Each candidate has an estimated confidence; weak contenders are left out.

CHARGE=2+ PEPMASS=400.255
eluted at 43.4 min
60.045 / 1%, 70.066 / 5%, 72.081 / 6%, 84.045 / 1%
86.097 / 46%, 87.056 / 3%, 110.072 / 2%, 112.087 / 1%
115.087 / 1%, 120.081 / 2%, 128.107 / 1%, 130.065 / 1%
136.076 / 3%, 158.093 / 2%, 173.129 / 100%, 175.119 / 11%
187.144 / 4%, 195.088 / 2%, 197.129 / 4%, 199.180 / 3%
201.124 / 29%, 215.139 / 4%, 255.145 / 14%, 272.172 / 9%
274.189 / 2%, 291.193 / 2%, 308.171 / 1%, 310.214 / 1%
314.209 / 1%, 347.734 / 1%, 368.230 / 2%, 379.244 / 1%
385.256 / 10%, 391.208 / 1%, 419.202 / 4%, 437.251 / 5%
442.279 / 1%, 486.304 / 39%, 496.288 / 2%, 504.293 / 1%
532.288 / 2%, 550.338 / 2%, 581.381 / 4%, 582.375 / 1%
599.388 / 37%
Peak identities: 60.045 (a1), 70.066 (imm. P), 86.097 (imm. L/I), 112.087 (imm. R-NH3), 158.093 (y1-NH3), 173.129 (a2), 175.119 (y1), 187.144 (int LT-CO), 197.129 (int LT-H2O), 201.124 (b2), 215.139 (int LT), 255.145 (y2-NH3), 272.172 (y2), 291.193 (y5-H2O^2), 314.209 (b3), 347.734 (y6-H2O^2), 368.230 (y3-NH3), 385.256 (y3), 486.304 (y4), 581.381 (y5-H2O), 599.388 (y5)
Best candidate: SLLTLPR (confidence 0.99)
Modifications: none
Explained intensity: 86%
Bonds covered: 5 of 6
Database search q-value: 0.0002
From protein: DUF58 domain-containing protein (FRAAL2158, Q0RNS9)
Precursor neutral mass: 798.495 Da
Stretches of unproven order: S1-L2

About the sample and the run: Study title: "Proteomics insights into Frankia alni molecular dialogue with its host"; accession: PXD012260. Organism(s): Frankia alni ACN14a. The proteins had been digested by trypsin. Data were collected on Q Exactive.